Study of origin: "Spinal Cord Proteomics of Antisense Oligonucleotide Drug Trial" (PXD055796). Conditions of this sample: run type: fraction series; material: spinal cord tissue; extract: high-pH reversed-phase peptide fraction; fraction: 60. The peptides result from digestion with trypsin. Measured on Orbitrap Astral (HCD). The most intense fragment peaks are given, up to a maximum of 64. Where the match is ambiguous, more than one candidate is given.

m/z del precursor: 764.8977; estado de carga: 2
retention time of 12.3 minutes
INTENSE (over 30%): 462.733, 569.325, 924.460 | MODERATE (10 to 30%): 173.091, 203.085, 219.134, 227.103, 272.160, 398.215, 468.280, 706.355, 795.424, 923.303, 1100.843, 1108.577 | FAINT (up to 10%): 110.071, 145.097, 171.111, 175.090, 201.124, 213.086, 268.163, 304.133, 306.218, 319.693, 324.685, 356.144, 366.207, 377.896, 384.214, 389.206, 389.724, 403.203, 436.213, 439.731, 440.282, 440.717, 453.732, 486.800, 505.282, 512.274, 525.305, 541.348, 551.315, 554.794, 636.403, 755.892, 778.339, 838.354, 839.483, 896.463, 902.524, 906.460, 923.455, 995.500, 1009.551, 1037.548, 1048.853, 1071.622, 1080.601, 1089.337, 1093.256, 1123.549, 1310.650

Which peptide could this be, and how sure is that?
[TMTpro]-YTPEEIAMATV (near certain)

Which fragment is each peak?
m/z 924.460: b5
m/z 569.325: b2
m/z 227.103: internal-PE
m/z 468.280: b1
m/z 1108.577: b7
m/z 272.160: y3-H2O
m/z 173.091: internal-AT
m/z 795.424: b4
m/z 219.134: y2
m/z 203.085: internal-AM
m/z 201.124: y2-H2O
m/z 304.133: internal-MAT
m/z 356.144: internal-PEE
m/z 1037.548: b6
m/z 896.463: a5
m/z 551.315: b2-H2O
m/z 403.203: y4-H2O
m/z 1310.650: b9
m/z 906.460: b5-H2O
m/z 175.090: internal-AM-CO
m/z 145.097: internal-AT-CO
m/z 440.282: a1
m/z 755.892: precursor-H2O(2+)
m/z 1009.551: a6

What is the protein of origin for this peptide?
Fructose-bisphosphate aldolase C (ALDOC, P09972), residues 244 to 254.

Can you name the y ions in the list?
y2.

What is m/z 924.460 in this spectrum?
The peak at m/z 924.460 belongs to b5, i.e. the first 5 residues (YTPEE), charge 1+.